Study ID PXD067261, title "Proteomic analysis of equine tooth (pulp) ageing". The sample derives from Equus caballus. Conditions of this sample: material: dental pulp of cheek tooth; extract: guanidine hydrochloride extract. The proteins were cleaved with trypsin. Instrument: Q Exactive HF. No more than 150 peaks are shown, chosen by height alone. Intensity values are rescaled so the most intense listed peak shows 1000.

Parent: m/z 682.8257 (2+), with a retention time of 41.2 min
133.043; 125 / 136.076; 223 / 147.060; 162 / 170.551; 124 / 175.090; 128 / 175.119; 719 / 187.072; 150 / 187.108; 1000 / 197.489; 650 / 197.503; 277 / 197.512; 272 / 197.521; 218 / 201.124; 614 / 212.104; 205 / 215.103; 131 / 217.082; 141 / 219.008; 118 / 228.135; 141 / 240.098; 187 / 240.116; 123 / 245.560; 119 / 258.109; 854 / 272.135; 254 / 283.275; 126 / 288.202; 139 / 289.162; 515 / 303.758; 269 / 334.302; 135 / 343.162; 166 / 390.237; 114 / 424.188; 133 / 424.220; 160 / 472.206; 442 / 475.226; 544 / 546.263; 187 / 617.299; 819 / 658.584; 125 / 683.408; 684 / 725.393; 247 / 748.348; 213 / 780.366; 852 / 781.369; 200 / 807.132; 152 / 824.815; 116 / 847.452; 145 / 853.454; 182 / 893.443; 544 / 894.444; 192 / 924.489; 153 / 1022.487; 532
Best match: DVQELYAAGENR
ID confidence: 99%
PTMs: none
Elemental formula: C57H89N17O22
Calculated monoisotopic mass: 1363.6368 Da
Explained intensity: 59%
Cleavages seen: 9 of 11
Residues whose order the peaks leave open: D1-V2, G9-E10
Peaks accounted for: imm Y 136.08, y1 175.12, int GE 187.07, a2 187.11, b2 215.10, int VQ 228.14, int QE-H2O 240.10, int QE 258.11, y2-NH3 272.14, y2 289.16, b3 343.16, b4 472.21, y4 475.23, y5 546.26, y6 617.30, b6 748.35, y7 780.37, y7 M+1 781.37, y8 893.44, y8 M+1 894.44, y9 1022.49